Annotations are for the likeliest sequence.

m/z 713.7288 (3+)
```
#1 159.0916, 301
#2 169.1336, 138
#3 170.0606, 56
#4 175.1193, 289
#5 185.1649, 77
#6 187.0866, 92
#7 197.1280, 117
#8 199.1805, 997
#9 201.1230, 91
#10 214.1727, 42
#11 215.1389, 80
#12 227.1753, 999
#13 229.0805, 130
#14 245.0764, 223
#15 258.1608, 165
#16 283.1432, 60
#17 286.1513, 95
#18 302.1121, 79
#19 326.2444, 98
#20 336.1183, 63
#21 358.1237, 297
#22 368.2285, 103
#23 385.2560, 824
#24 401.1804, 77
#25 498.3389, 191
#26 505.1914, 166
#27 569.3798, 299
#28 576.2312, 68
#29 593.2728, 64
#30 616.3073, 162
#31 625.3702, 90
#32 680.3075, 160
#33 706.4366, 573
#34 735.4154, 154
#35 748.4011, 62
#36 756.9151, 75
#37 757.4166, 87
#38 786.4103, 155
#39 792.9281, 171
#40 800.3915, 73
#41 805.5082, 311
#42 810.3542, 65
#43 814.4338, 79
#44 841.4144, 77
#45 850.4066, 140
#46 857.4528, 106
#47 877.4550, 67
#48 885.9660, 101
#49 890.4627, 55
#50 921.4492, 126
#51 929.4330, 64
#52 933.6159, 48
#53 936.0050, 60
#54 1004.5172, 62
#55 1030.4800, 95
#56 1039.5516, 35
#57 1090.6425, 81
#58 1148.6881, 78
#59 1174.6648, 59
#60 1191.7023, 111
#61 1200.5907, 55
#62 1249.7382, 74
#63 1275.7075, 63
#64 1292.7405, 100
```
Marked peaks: 159.0916 is imm W; 175.1193 is y1; 199.1805 is a2; 227.1753 is b2; 286.1513 is int NK[+43.0058]; 302.1121 is int WD; 326.2444 is b3; 336.1183 is int DGY; 368.2285 is y3-NH3; 385.2560 is y3; 401.1804 is int VWD; 498.3389 is y4; 569.3798 is y5; 706.4366 is y6; 748.4011 is y13-NH3^2; 756.9151 is y13^2; 757.4166 is y13^2 M+1; 805.5082 is y7; 814.4338 is y14^2; 1090.6425 is y9; 1174.6648 is y10-NH3; 1191.7023 is y10; 1275.7075 is y11-NH3; 1292.7405 is y11
Likeliest peptide: LIVWDGYTTNK[+43.0058]VHAIPLR
Probability correct: 0.70
Measured neutral mass: 2138.165 Da

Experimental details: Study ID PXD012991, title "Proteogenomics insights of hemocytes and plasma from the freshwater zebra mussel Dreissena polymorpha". The sample derives from Dreissena polymorpha. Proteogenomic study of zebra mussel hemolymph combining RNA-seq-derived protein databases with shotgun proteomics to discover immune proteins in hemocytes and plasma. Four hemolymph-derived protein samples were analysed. Protease used: trypsin. For these measurements the instrument was Q Exactive.